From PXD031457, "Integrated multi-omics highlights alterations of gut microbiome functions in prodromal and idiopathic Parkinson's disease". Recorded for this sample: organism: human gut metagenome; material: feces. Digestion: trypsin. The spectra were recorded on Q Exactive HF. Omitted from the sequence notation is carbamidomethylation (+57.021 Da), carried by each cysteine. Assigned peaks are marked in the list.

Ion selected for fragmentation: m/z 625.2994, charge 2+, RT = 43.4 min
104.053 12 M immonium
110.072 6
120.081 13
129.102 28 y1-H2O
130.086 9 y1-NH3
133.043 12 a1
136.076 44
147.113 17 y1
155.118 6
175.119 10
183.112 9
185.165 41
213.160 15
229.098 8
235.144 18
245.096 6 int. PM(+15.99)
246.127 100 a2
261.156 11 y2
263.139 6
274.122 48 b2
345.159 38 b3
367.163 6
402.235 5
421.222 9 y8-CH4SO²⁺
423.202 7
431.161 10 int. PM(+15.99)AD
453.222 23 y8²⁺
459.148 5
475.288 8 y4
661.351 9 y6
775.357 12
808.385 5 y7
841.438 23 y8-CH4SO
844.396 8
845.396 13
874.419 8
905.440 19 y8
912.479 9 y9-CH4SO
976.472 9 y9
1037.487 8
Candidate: CLAPM(+15.99)ADTLNK, very high
Mods: oxidation on M5
Error: +0.0 ppm
Share of listed intensity explained: 62%
Bond coverage: 7 of 10
Measured neutral mass: 1248.584 Da
Peptide ends: one end was not made by the enzyme